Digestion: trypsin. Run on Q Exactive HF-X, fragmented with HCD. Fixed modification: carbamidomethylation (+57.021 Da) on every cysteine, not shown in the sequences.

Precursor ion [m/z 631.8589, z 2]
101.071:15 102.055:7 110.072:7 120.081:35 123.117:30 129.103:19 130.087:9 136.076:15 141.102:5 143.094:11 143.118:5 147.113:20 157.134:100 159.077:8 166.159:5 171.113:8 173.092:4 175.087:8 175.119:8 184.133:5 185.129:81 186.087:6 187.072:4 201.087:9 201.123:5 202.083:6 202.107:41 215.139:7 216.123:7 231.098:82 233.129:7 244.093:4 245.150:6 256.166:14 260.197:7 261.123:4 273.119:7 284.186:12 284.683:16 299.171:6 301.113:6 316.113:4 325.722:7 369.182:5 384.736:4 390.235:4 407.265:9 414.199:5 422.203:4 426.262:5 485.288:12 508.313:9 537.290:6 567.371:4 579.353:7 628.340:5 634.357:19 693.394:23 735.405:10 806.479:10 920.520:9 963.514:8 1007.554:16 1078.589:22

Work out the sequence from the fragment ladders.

The precursor sits at m/z 631.8589 with charge 2+, so the neutral mass is 1261.703 Da.

y series, C-terminal end first, starting from the mass of water plus a proton (19.018):
y1 147.113: +128.095 = K
y2 260.197: +113.084 = L/I
y3 407.265: +147.068 = F
y4 508.313: +101.048 = T
y5 579.353: +71.040 = A
y6 693.394: +114.041 = N
y7 806.479: +113.085 = L/I
y8 920.520: +114.041 = N
y9 1007.554: +87.034 = S
y10 1078.589: +71.035 = A
Last y -> MH+ (whole peptide): 184.12 = a gap consistent with A + L/I

We read the b series from the N-terminus, starting from a proton (1.007):
b2 185.129: +184.122 = a gap consistent with A + L/I
b3 256.166: +71.037 = A

Combined: [184.122 Da]ASNLNATFLK. These steps give only the mass of each gap. L stands for leucine or isoleucine, which have the same mass.

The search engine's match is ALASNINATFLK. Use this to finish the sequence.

- AL: calculated 184.121, observed 184.122
The peptide's calculated mass is 1261.703 Da.

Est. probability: 99%
Annotated peaks: 120.081: imm F, 129.103: y1-H2O, 130.087: y1-NH3, 147.113: y1, 157.134: a2, 159.077: internal-AS, 173.092: internal-AT, 185.129: b2, 186.087: internal-NA, 202.083: internal-SN, 256.166: b3, 260.197: y2, 273.119: internal-ASN, 299.171: internal-INA, 390.235: y3-NH3, 407.265: y3, 508.313: y4, 579.353: y5, 693.394: y6, 806.479: y7, 920.520: y8, 1007.554: y9, 1078.589: y10